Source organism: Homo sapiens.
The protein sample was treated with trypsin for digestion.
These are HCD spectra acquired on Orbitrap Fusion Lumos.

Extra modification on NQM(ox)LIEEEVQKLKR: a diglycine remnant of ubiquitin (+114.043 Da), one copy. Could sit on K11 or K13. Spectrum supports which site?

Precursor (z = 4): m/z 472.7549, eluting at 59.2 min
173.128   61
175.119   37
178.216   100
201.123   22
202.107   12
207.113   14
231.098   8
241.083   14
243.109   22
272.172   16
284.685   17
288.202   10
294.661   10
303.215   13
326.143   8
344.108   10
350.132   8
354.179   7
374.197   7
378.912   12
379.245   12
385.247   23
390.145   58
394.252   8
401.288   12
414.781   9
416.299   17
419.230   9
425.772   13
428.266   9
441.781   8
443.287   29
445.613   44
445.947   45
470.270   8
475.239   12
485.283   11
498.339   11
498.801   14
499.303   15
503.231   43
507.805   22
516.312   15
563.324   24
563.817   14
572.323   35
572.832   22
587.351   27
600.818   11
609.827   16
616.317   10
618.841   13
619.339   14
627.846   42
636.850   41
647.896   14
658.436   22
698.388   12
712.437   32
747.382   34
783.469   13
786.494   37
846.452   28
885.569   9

Position of the modification: K11. Written out: NQM(ox)LIEEEVQK(gg)LKR. The site that agrees with y2 at 303.215 and y3 at 416.299 is K11 and not K13.

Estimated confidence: secure
Peaks accounted for:
m/z 175.119: y1
m/z 303.215: y2
m/z 416.299: y3
m/z 658.436: y4
m/z 786.494: y5
m/z 885.569: y6
m/z 443.287: y6 2+
m/z 507.805: y7 2+
m/z 572.323: y8 2+
m/z 636.850: y9 2+
m/z 243.109: b2
m/z 390.145: b3
m/z 503.231: b4
m/z 616.317: b5
m/z 498.801: y7-H2O 2+
m/z 563.324: y8-H2O 2+
m/z 563.817: y8-NH3 2+
m/z 627.846: y9-H2O 2+
m/z 470.270: int. VQK(gg)
m/z 499.303: y7-H2O 2+ iso1